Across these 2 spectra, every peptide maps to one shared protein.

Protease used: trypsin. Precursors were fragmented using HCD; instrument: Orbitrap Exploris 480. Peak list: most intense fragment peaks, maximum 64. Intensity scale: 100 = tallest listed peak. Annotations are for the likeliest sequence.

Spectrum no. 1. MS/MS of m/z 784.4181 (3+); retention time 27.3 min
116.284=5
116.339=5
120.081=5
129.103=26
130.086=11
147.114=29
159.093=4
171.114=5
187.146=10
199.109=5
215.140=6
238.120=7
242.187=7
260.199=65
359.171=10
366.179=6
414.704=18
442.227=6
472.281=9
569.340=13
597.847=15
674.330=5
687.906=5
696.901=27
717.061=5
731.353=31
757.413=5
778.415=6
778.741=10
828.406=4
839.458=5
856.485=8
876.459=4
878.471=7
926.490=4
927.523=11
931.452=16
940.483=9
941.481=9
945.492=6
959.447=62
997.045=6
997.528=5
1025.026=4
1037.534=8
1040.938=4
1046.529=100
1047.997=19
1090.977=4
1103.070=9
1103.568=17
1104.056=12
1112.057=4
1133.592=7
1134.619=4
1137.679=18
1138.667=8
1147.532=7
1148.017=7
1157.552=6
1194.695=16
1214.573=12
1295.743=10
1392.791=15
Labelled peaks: 147.11 = y(1) +K | 260.20 = y(2) +L | 472.28 = y(4) +PD | 856.49 = y(7) +VRE | 927.52 = y(8) +A | 1137.68 = y(10) +PL | 569.34 = y(10)++ | 1194.70 = y(11) +G | 597.85 = y(11)++ | 1295.74 = y(12) +T | 1392.79 = y(13) +P | 696.90 = y(13)++ | 839.46 = y(16)++ +GPM | 997.05 = y(19)++ +PAF | 717.06 = y(20)+++ +R | 359.17 = b(3) +SDR | 674.33 = b(6) +PAF | 731.35 = b(7) +G | 366.18 = b(7)++ | 828.41 = b(8) +P | 414.70 = b(8)++ | 959.45 = b(9) +M | 1157.55 = b(11) +PT | 1214.57 = b(12) +G | 940.48 = b(18)++ | 1046.53 = b(20)++ +PD | 1103.07 = b(21)++ +L | 129.10 = y(1)-H2O | 130.09 = y(1)-NH3 | 242.19 = y(2)-H2O | 1037.53 = b(20)-H2O++ | 931.45 = a(9) | 778.42 = precursor-H2O+++ | 778.74 = precursor-NH3+++ | 171.11 = int. AV | 199.11 = int. PT | 120.08 = immonium F | 1103.57 = b(21)++ iso1
Call: SDRPAFGPMPTGPLAVREPDLK
How sure: near certain, 99%

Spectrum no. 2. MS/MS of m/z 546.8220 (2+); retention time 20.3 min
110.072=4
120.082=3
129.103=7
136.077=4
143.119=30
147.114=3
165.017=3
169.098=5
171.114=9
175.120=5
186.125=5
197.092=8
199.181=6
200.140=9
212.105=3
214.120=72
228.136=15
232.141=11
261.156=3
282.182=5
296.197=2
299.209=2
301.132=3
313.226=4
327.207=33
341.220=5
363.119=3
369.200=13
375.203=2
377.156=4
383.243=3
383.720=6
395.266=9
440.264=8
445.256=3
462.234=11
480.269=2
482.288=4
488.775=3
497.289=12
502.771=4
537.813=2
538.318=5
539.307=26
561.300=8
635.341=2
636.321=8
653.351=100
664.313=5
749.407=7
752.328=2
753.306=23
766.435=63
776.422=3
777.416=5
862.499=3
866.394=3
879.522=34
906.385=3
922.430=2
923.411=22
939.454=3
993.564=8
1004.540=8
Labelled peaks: 175.12 = y(1) +R | 232.14 = y(2) +G | 369.20 = y(3) +H | 482.29 = y(4) +L | 539.31 = y(5) +G | 653.35 = y(6) +N | 766.44 = y(7) +I | 383.72 = y(7)++ | 879.52 = y(8) +L | 440.26 = y(8)++ | 993.56 = y(9) +N | 497.29 = y(9)++ | 214.12 = b(2) +VN | 327.21 = b(3) +L | 636.32 = y(6)-NH3 | 749.41 = y(7)-NH3 | 862.50 = y(8)-NH3 | 488.78 = y(9)-NH3++ | 197.09 = b(2)-NH3 | 186.13 = a(2) | 299.21 = a(3) | 537.81 = precursor-H2O++ | 143.12 = int. GL-CO | 171.11 = int. GL | 200.14 = int. NL-CO | 228.14 = int. NL | 341.22 = int. NLI | 110.07 = immonium H
Call: VNLINGLHGR
How sure: near certain, 99%

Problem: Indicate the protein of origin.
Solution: 2-oxoacid ferredoxin oxidoreductase (C3Y92_08005, A0A4P6HJB0, Solidesulfovibrio carbinolicus).

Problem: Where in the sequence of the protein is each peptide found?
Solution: VNLINGLHGR (59-68), SDRPAFGPMPTGPLAVREPDLK (248-269).

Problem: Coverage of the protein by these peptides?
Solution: Sequence coverage: 32/279 residues, 11%.